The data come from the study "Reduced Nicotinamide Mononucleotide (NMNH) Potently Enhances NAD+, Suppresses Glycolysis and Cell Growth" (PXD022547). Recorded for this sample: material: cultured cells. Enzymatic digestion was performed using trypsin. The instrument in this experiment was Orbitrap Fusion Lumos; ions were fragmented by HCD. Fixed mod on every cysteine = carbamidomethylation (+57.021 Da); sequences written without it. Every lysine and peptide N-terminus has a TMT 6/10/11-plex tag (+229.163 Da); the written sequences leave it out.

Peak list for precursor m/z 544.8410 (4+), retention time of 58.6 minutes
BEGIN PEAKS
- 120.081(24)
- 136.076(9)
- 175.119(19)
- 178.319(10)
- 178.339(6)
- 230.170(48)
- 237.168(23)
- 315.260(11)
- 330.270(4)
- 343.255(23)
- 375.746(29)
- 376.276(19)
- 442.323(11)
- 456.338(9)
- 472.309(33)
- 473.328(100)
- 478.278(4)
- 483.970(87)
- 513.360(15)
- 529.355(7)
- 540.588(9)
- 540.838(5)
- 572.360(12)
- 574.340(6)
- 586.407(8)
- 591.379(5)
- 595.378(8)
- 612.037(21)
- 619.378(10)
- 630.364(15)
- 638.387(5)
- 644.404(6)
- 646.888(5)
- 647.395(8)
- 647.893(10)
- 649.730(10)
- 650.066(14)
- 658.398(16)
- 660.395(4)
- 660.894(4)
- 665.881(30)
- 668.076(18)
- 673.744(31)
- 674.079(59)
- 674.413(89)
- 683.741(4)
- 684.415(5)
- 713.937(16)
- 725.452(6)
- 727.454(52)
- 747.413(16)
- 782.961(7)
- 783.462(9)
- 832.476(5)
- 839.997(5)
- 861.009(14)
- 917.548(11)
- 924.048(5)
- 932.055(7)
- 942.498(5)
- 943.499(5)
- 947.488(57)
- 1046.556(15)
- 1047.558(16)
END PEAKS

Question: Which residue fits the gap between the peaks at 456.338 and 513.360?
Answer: Difference 57.022, in line with glycine (G) (residue mass 57.021).

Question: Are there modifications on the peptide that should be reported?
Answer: Modifications to report: none.

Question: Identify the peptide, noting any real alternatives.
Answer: IIGVDINKDKFAR
Confidence: confident

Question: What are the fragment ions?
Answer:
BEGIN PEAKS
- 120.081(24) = imm. F
- 136.076(9) = unassigned
- 175.119(19) = y1
- 178.319(10) = unassigned
- 178.339(6) = unassigned
- 230.170(48) = whole tag
- 237.168(23) = unassigned
- 315.260(11) = a1
- 330.270(4) = unassigned
- 343.255(23) = b1
- 375.746(29) = y4++
- 376.276(19) = unassigned
- 442.323(11) = unassigned
- 456.338(9) = b2
- 472.309(33) = unassigned
- 473.328(100) = unassigned
- 478.278(4) = unassigned
- 483.970(87) = y8+++
- 513.360(15) = b3
- 529.355(7) = unassigned
- 540.588(9) = prec-NH3++++
- 540.838(5) = prec-NH3++++ isotope
- 572.360(12) = unassigned
- 574.340(6) = y11+++
- 586.407(8) = unassigned
- 591.379(5) = unassigned
- 595.378(8) = b10+++
- 612.037(21) = y12+++
- 619.378(10) = unassigned
- 630.364(15) = unassigned
- 638.387(5) = unassigned
- 644.404(6) = b11+++
- 646.888(5) = unassigned
- 647.395(8) = unassigned
- 647.893(10) = unassigned
- 649.730(10) = unassigned
- 650.066(14) = unassigned
- 658.398(16) = unassigned
- 660.395(4) = y7-NH3++
- 660.894(4) = y7-NH3++ isotope
- 665.881(30) = unassigned
- 668.076(18) = b12+++
- 673.744(31) = unassigned
- 674.079(59) = unassigned
- 674.413(89) = unassigned
- 683.741(4) = unassigned
- 684.415(5) = unassigned
- 713.937(16) = b9++
- 725.452(6) = y8++
- 727.454(52) = b5
- 747.413(16) = unassigned
- 782.961(7) = y9++
- 783.462(9) = y9++ isotope
- 832.476(5) = unassigned
- 839.997(5) = unassigned
- 861.009(14) = y11++
- 917.548(11) = y12++
- 924.048(5) = unassigned
- 932.055(7) = unassigned
- 942.498(5) = unassigned
- 943.499(5) = unassigned
- 947.488(57) = unassigned
- 1046.556(15) = unassigned
- 1047.558(16) = unassigned
END PEAKS
Apparently also in the isolation window: LVSESSDVLPK [z=3] - 376.276 -> y1; 442.323 -> b2; 473.328 -> y2; 529.355 -> b3; 658.398 -> b4; 947.488 -> b7; 1046.556 -> b8